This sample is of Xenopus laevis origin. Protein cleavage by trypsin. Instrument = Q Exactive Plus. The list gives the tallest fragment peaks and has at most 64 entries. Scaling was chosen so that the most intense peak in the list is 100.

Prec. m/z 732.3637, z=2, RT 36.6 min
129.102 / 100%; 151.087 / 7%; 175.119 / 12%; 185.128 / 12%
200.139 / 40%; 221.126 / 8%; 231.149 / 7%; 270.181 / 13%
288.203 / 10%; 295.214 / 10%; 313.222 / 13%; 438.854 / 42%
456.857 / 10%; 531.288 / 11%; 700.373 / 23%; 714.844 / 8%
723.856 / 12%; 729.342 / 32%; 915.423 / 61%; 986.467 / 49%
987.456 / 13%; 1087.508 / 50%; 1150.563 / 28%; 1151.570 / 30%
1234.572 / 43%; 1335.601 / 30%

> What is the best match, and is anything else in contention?
KTFTAWCNSHLR, very high, 99%

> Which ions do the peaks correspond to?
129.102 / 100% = unassigned; 151.087 / 7% = unassigned; 175.119 / 12% = y1; 185.128 / 12% = unassigned
200.139 / 40% = unassigned; 221.126 / 8% = unassigned; 231.149 / 7% = unassigned; 270.181 / 13% = unassigned
288.203 / 10% = y2; 295.214 / 10% = unassigned; 313.222 / 13% = unassigned; 438.854 / 42% = unassigned
456.857 / 10% = unassigned; 531.288 / 11% = b5-H2O; 700.373 / 23% = unassigned; 714.844 / 8% = unassigned
723.856 / 12% = prec-NH3++; 729.342 / 32% = y6; 915.423 / 61% = y7; 986.467 / 49% = y8
987.456 / 13% = unassigned; 1087.508 / 50% = y9; 1150.563 / 28% = unassigned; 1151.570 / 30% = unassigned
1234.572 / 43% = y10; 1335.601 / 30% = y11

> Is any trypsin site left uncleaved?
Cleavage did not occur after K1; the total is 1.

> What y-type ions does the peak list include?
y1, y2, y6, y7, y8, y9, y10 and y11.

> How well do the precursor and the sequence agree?
Since the calculated m/z is 732.3643, the error works out to -0.8 ppm.

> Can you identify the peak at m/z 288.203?
That's y2 at m/z 288.203, in other words the last 2 residues (LR), charge 1+.